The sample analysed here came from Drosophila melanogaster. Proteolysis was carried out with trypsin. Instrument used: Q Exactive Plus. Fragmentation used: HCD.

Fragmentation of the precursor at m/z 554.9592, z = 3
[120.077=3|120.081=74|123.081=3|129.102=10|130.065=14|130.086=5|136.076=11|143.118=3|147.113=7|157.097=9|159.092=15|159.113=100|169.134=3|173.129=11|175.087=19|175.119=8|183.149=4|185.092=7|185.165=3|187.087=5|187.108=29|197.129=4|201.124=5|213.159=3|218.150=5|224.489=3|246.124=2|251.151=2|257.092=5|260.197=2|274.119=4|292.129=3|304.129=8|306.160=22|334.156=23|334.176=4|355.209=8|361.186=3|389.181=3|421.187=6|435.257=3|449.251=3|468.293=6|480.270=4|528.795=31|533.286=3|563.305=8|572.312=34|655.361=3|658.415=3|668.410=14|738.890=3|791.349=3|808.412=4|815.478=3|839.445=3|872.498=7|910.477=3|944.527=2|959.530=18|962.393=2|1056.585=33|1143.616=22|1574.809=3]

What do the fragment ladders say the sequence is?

The precursor ion (m/z 554.9592, charge 3+) has a neutral mass of 1661.856 Da.

y ions read from the C-terminal end; the starting point is water plus a proton (19.018):
y1 147.113: +128.095 = K
y2 218.150: +71.037 = A
y3 355.209: +137.059 = H
y4 468.293: +113.084 = L/I
y6 668.410: +200.117 = a gap (could be L/I + S, or T + V, in either order)
y7 815.478: +147.068 = F
y8 872.498: +57.020 = G
y9 959.530: +87.032 = S
y10 1056.585: +97.055 = P
y11 1143.616: +87.031 = S
Spacing between the final y ion and MH+: 519.25 = an unread stretch

b ions in order from the N-terminus, measured from a proton (1.007):
b2 187.108: +186.101 = a gap (could be S + V, in either order)
b3 334.176: +147.068 = F

Joining the ladders at b 334.176 and y 1143.616: 186.08 = W

These singly charged ions give only part of the sequence: (186.101 Da)FWSPSGF(200.117 Da)LHAK. Read L as L or I.

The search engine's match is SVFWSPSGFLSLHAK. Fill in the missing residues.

SV weighs 186.100, for the gap of 186.101.
LS weighs 200.116, for the gap of 200.117.
The whole peptide comes to 1661.857 Da, against 1661.856 measured.

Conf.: 99%
Peak labels:
mz,ion
120.081,Imm-F
129.102,y1-H2O
130.086,y1-NH3
147.113,y1
157.097,SP-CO internal
159.092,Imm-W
159.113,a2
185.092,SP internal
187.108,b2
201.124,y2-NH3
218.150,y2
246.124,WS-CO internal
251.151,LH internal
274.119,WS internal
292.129,SGF internal
306.160,FW-CO internal
334.156,FW internal
334.176,b3
355.209,y3
389.181,PSGF internal
421.187,FWS internal
468.293,y4
480.270,y9 2+
528.795,y10 2+
563.305,y11-H2O 2+
572.312,y11 2+
668.410,y6
738.890,y13 2+
815.478,y7
872.498,y8
959.530,y9
1056.585,y10
1143.616,y11